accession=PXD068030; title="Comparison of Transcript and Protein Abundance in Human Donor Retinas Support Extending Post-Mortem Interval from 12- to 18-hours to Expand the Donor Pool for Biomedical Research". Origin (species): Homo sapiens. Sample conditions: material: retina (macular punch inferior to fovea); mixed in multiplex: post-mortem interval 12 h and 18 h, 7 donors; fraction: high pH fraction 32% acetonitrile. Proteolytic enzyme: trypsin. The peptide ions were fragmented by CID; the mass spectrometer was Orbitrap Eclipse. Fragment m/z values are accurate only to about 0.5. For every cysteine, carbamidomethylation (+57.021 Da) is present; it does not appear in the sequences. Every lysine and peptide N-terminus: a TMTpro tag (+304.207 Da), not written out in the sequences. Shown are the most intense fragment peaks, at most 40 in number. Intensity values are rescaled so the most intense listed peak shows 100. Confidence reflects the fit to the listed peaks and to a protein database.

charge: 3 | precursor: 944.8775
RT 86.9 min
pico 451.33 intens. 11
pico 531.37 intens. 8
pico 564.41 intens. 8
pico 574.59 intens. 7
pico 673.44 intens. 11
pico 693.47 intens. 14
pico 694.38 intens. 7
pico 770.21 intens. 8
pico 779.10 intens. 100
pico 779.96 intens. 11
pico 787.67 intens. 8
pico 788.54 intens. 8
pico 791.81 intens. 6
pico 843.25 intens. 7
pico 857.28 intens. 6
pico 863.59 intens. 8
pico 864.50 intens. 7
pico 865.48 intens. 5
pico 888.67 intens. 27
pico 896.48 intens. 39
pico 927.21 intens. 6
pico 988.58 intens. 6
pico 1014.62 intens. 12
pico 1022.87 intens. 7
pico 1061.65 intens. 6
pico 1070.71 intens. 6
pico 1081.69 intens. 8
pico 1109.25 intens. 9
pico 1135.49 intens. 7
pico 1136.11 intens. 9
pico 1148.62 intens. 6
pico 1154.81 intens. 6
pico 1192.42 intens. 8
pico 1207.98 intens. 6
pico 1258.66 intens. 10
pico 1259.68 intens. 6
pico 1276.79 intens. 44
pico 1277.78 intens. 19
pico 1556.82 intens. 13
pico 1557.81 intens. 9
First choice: IGVVFQISQPPEQELGINKQ (fairly confident, 90%)
Chemical formula: C116[13C]14H212N28[15N]4O37; Theoretical neutral mass: 2831.6042 Da; Precursor mass error: +2.3 ppm; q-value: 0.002; From protein: Brefeldin A-inhibited guanine nucleotide-exchange protein 1 (ARFGEF1, Q9Y6D6); Location: 1830-1849; Protein's organism: Homo sapiens; Precursor neutral mass: 2831.611 Da; Order taken from the database: I1-V4, F5-I7, P10-L15, G16-I17, N18-Q20
Labelled peaks: 531.37 = b7²⁺; 673.44 = b4; 693.47 = y3; 694.38 = y3 13C; 770.21 = y11-H2O²⁺; 779.10 = y11²⁺; 843.25 = y12²⁺; 863.59 = y5; 1061.65 = b7; 1070.71 = b17²⁺; 1148.62 = b8; 1276.79 = b9; 1277.78 = b9 13C; 1556.82 = y11; 1557.81 = y11 13C